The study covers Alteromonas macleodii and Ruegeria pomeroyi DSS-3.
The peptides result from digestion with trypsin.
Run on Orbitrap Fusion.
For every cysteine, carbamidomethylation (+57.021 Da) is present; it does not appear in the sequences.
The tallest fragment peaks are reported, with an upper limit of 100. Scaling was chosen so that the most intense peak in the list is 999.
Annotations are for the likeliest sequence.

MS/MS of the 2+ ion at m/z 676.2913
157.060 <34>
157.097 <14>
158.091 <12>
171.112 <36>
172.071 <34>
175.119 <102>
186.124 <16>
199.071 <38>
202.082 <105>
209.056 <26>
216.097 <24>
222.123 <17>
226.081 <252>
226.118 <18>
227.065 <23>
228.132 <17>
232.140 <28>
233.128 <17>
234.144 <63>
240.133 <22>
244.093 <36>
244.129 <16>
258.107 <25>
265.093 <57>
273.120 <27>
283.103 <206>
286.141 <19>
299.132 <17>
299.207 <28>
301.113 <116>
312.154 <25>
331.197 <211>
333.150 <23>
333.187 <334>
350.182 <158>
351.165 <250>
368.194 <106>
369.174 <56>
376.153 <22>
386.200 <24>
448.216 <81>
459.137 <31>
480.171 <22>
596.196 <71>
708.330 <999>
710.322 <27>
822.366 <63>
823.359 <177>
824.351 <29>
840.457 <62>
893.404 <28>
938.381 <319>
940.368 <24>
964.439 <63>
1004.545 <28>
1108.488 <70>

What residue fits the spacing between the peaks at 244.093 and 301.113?
It works out to 57.020, which fits glycine (G) (residue mass 57.021).

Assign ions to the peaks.
175.119 [y1 +R] | 232.140 [y2 +G] | 333.187 [y3 +T] | 448.216 [y4 +D] | 708.330 [y6 +PY] | 823.359 [y7 +D] | 938.381 [y8 +D] | 1108.488 [y10 +GI] | 244.093 [b2 +EN] | 301.113 [b3 +G] | 158.091 [y1-NH3] | 226.081 [b2-H2O] | 227.065 [b2-NH3] | 283.103 [b3-H2O] | 216.097 [a2] | 273.120 [a3] | 171.112 [int(GI)] | 172.071 [int(NG)] | 286.141 [int(GID)] | 376.153 [int(DPY)]

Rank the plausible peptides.
ENGIDDPYDTGR
Estimated confidence: almost certain

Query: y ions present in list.
y1, y2, y3, y4, y6, y7, y8 and y10.

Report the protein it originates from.
Benzoyl-CoA oxygenase, B subunit (boxB, Q5LM63, Ruegeria pomeroyi), residues 269 to 280.

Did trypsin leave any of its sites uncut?
There are none.

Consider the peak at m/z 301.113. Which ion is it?
The ion at m/z 301.113 is b3, corresponding to the first 3 residues (ENG), charge 1+.